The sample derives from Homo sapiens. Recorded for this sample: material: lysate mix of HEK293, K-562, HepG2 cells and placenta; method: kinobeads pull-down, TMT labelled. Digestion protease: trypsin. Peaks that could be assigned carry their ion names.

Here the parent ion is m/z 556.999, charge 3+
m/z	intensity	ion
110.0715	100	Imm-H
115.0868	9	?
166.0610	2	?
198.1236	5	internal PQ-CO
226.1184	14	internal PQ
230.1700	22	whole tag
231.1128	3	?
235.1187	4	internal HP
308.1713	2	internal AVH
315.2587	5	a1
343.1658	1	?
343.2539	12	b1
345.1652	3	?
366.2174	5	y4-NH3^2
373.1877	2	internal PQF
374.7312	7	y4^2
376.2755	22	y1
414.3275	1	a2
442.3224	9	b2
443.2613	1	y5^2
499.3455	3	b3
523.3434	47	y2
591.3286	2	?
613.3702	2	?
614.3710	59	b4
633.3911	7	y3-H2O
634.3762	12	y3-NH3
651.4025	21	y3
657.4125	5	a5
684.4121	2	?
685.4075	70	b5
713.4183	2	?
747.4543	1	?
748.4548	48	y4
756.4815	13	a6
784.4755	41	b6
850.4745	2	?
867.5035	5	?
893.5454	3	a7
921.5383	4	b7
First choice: [TMT6plex]-LVGDAVHPQFK[TMT6plex] 99%
Calculated mass: 1667.9765 Da; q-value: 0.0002; Taxon: Homo sapiens; Cleavage: one end was not made by the enzyme; Residues the ladder does not order: none